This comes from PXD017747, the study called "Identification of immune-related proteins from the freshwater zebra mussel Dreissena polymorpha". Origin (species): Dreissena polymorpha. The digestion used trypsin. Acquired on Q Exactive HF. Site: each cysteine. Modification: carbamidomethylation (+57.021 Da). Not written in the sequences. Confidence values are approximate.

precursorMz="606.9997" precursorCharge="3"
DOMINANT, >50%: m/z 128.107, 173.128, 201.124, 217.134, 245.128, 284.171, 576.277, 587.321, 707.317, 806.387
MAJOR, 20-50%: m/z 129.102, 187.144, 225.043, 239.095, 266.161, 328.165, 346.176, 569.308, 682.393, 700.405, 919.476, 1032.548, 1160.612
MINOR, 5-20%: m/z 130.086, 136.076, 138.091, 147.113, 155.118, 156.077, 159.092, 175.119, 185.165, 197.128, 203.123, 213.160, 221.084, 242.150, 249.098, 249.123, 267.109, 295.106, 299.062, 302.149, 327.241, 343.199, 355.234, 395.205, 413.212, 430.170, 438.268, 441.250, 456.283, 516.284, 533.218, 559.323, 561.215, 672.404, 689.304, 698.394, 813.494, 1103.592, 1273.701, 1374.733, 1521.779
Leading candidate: VTPFTLGALIVMYEHK, firm
Monoisotopic mass: 1817.9750 Da
Share of listed intensity explained: 74%
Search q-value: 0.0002
Precursor neutral mass: 1817.977 Da
Order not shown by the fragments: V1-T2, P3-F4
Peak annotations:
129.102 → y1-H2O+
130.086 → y1-NH3+
136.076 → immonium Y
147.113 → y1+
173.128 → a2+
185.165 → int(IV-CO)
201.124 → b2+
213.160 → int(IV)
217.134 → int(PF-CO)
242.150 → int(LGA)
245.128 → int(PF)
249.098 → int(EH-H2O)
249.123 → int(FT)
266.161 → y2-H2O+
267.109 → int(EH)
284.171 → y2+
328.165 → int(TPF-H2O)
343.199 → int(TLGA)
346.176 → int(TPF)
355.234 → int(LGAL)
395.205 → y3-H2O+
413.212 → y3+
430.170 → int(YEH)
516.284 → int(PFTLG)
561.215 → int(MYEH)
576.277 → y4+
587.321 → int(PFTLGA)
689.304 → y5-H2O+
698.394 → b7-H2O+
707.317 → y5+
806.387 → y6+
919.476 → y7+
1032.548 → y8+
1103.592 → y9+
1160.612 → y10+
1273.701 → y11+
1374.733 → y12+